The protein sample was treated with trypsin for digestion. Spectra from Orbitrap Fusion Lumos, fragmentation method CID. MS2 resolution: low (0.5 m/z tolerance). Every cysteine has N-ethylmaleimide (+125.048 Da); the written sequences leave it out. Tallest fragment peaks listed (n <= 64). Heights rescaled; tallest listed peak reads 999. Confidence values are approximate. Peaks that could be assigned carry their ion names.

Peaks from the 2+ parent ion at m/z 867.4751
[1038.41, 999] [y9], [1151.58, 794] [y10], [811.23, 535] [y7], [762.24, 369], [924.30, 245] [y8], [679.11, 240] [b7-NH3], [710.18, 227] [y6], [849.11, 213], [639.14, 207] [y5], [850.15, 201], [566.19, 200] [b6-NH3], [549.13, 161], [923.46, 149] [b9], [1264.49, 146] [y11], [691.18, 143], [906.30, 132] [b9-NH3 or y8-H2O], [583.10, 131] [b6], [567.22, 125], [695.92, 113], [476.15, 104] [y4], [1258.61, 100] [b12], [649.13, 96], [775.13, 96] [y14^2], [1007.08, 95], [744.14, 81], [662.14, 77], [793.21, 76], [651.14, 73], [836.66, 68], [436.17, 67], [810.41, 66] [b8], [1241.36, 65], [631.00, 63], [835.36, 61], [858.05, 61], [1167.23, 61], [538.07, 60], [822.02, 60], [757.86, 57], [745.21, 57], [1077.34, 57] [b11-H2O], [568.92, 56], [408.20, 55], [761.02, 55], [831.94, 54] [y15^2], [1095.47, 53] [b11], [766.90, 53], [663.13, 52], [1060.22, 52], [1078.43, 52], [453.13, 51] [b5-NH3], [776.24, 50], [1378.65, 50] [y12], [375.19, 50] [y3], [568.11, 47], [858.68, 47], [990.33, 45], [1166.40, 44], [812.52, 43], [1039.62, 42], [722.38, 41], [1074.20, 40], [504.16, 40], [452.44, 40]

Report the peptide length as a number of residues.
Number of residues: 16.

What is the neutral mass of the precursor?
The neutral mass is 1732.936 Da, from (m/z − 1.00728) × 2.

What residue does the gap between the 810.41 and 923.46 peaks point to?
Peak-to-peak difference 113.05; matches leucine or isoleucine (L/I), residue mass 113.08.

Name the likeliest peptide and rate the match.
* ALGNNLINLTAYTEVK (99%)

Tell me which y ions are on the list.
y3, y4, y5, y6, y7, y8, y9, y10, y11, y12, y14 and y15.

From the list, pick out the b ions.
b6, b8, b9, b11 and b12.

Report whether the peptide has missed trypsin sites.
Missed cleavages: none.